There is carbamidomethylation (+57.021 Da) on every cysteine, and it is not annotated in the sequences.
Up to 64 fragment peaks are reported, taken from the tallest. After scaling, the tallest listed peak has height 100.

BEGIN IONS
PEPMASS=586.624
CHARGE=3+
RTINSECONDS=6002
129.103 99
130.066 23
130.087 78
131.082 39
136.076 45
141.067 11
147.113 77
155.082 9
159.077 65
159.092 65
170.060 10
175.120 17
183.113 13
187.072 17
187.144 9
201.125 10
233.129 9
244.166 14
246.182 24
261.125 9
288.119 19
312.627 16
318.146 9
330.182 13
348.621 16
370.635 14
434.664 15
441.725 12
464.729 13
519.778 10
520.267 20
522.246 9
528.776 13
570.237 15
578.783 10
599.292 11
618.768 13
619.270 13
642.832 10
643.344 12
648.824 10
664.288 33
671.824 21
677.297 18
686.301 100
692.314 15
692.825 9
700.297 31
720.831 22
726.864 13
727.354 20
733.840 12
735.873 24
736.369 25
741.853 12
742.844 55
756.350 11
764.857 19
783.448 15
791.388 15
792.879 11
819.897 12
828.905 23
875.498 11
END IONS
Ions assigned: 129.103 [y1-H2O] | 130.087 [y1-NH3] | 131.082 [a2] | 136.076 [Imm-Y] | 141.067 [b2-H2O] | 147.113 [y1] | 159.077 [b2] | 159.092 [Imm-W] | 246.182 [y2] | 288.119 [b3] | 318.146 [int GPY] | 642.832 [y11 2+] | 726.864 [y12-H2O 2+] | 727.354 [y12-NH3 2+] | 735.873 [y12 2+] | 736.369 [y12 2+ isotope] | 791.388 [y13-H2O 2+] | 819.897 [y14-H2O 2+] | 828.905 [y14 2+]
First choice: TGEWLDQLTGPYIVK and a potassium ion in place of a proton (+37.956 Da), position not fixed by the fragments - about even, 40%
Neutral mass: 1756.850 Da

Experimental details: The study covers Candidatus Kuenenia stuttgartensis and Candidatus Brocadia sapporoensis. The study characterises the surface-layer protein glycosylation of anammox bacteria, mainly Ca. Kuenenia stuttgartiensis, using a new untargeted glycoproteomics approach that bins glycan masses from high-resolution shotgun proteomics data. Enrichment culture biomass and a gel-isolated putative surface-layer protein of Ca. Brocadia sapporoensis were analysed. The proteins underwent trypsin digestion. Instrument used: Q Exactive. Fragmentation used: HCD.